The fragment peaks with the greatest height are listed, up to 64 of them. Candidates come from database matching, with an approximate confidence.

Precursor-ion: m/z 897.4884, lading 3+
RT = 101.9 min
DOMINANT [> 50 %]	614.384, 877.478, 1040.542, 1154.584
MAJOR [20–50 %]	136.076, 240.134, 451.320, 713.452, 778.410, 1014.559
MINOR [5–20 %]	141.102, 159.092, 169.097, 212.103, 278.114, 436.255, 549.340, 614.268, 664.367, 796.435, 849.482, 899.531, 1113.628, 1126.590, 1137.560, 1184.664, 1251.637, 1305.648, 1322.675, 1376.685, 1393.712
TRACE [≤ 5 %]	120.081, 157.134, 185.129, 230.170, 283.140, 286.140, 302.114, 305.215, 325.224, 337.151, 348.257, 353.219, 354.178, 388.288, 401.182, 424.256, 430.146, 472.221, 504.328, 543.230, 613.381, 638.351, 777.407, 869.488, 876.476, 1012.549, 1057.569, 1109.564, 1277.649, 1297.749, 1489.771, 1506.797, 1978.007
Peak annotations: 451.32 (y(1)); 614.38 (y(2)); 713.45 (y(3)); 899.53 (y(4)); 1014.56 (y(5)); 1113.63 (y(6)); 1184.66 (y(7)); 1297.75 (y(8)); 436.26 (b(1)); 549.34 (b(2)); 664.37 (b(3)); 778.41 (b(4)); 877.48 (b(5)); 1040.54 (b(6)); 1154.58 (b(7)); 1251.64 (b(8)); 1322.68 (b(9)); 1393.71 (b(10)); 1506.80 (b(11)); 1978.01 (b(15)); 1137.56 (b(7)-NH3); 1305.65 (b(9)-NH3); 1376.69 (b(10)-NH3); 1489.77 (b(11)-NH3); 849.48 (a(5)); 1012.55 (a(6)); 1126.59 (a(7)); 141.10 (internal PA-CO); 157.13 (internal AI-CO); 169.10 (internal PA); 185.13 (internal AI); 212.10 (internal NP); 240.13 (internal PAA); 278.11 (internal YN); 283.14 (internal NPA); 286.14 (internal AVD); 302.11 (internal DW); 353.22 (internal PAAI); 354.18 (internal NPAA); 401.18 (internal VDW); 424.26 (internal PAAIA); 472.22 (internal AVDW); 136.08 (imm(Y)); 159.09 (imm(W)); 305.22 (cleaved tag)
Likeliest peptide: [TMTpro]-MIDNVYNPAAIAVDWVYK[TMTpro]
Match confidence: 99%
PTMs: a TMTpro tag on the N-terminus and a TMTpro tag on K18
Molecular formula: C113[13C]14H194N24[15N]4O33S
Monoisotopic mass: 2689.4435 Da
Mass error: -0.0 ppm
Intensity explained: 92%
Bonds covered: 17 of 17
Protein match: Very low-density lipoprotein receptor (Vldlr, P98166)
Protein positions: 508-525
Stretches of unproven order: none

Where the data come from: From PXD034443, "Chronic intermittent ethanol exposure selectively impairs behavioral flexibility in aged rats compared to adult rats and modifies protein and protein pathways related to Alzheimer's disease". In terms of species, the sample is from Rattus norvegicus. Experimental condition: material: hippocampus; time: young adult (8 weeks old at start); tmt mix: ethanol gavage and water gavage rats; fraction: 11. The protease here was trypsin. The peptides were measured on Q Exactive HF.